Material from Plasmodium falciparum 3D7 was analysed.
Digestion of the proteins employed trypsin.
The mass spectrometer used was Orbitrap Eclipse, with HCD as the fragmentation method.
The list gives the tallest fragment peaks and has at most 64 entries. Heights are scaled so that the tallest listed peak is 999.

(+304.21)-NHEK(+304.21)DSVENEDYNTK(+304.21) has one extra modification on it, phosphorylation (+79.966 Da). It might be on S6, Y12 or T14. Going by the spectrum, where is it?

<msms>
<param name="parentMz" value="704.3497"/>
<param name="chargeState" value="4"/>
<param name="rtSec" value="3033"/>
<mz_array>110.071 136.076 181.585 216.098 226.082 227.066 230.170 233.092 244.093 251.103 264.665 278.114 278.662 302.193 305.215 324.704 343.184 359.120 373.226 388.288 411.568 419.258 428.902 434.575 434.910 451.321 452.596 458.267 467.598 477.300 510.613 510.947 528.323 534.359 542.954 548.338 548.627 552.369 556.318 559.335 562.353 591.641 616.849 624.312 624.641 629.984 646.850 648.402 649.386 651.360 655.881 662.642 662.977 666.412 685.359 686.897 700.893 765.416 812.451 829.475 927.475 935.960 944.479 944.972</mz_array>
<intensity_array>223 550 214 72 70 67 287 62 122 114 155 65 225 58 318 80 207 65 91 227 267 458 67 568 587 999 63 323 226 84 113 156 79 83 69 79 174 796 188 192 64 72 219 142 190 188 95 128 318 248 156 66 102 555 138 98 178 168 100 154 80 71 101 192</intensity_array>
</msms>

Result: site S6, (+304.21)-NHEK(+304.21)DS(+79.97)VENEDYNTK(+304.21). It is S6, and not Y12, that fits b11+++ at 662.642 and y4+ at 829.475. With the modification on S6 there is a fit to y2+ at 552.369, y3+ at 666.412 and y4+ at 829.475; with it on T14 there is not.

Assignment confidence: 0.99
Fragment annotation: immonium H 110.071, immonium Y 136.076, int. NT 216.098, int. EN-H2O 226.082, int. EN 244.093, int. YN 278.114, b2++ 278.662, whole tag 305.215, y3-H2O++ 324.704, b3++ 343.184, int. NED 359.120, b4+++ 373.226, b5+++ 411.568, b1+ 419.258, y1+ 451.321, a2+ 528.323, y2-H2O+ 534.359, int. K(+304.21)D 548.338, y2+ 552.369, b2+ 556.318, b4++ 559.335, int. EK(+304.21) 562.353, b5++ 616.849, y3-H2O+ 648.402, y3-NH3+ 649.386, b6-H3PO4++ 651.360, b11+++ 662.642, b11+++ M+1 662.977, y3+ 666.412, b3+ 685.359, b7-H3PO4++ 700.893, b8-H3PO4++ 765.416, y4-NH3+ 812.451, y4+ 829.475, y5-NH3+ 927.475, b11-H3PO4++ 944.479, b11-H3PO4++ M+1 944.972